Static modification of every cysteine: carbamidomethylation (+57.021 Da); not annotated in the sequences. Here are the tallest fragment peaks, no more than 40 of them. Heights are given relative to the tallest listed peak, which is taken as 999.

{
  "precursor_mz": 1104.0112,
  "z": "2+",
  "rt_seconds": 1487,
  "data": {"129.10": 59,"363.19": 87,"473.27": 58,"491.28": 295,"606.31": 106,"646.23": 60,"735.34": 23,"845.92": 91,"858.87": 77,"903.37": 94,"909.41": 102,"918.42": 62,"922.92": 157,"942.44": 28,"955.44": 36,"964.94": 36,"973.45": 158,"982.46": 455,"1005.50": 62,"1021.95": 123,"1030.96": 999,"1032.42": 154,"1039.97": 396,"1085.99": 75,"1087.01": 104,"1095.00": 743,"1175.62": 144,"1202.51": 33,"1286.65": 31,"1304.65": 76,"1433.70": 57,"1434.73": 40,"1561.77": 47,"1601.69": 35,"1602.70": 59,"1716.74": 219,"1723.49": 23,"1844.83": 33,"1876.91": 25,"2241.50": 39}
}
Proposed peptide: GADSGEEKEEGINREDKTDK [firm]
Elemental formula: C87H143N27O40 | Calculated mass: 2205.9986 Da | Precursor mass error: +4.2 ppm | Bond coverage: 15 of 19 | Protein match: Protein PBDC1 (PBDC1, Q9BVG4) | Residues: 194-213 | Species: Homo sapiens | Measured neutral mass: 2206.008 Da
Annotated peaks: 1030.96: b19 2+, 1095.00: p-H2O 2+, 982.46: y17 2+, 1039.97: y18 2+, 491.28: y4, 1716.74: b16, 973.45: b18 2+, 922.92: b17 2+, 1032.42: b10, 1175.62: y10, 1021.95: b19-H2O 2+, 606.31: y5, 903.37: b9, 845.92: y14 2+, 363.19: y3, 858.87: b16 2+, 1304.65: y11, 1005.50: y8, 646.23: b7, 129.10: y1-H2O, 1602.70: b15 M+1, 473.27: y4-H2O, 1433.70: y12, 1561.77: y13, 964.94: b18-NH3 2+, 1601.69: b15, 1202.51: b12, 1844.83: b17, 1286.65: y11-H2O, 1876.91: y16, 735.34: y6

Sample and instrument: The origin of the sample is Homo sapiens. Digestion of the proteins employed trypsin. The spectra were recorded with HCD fragmentation.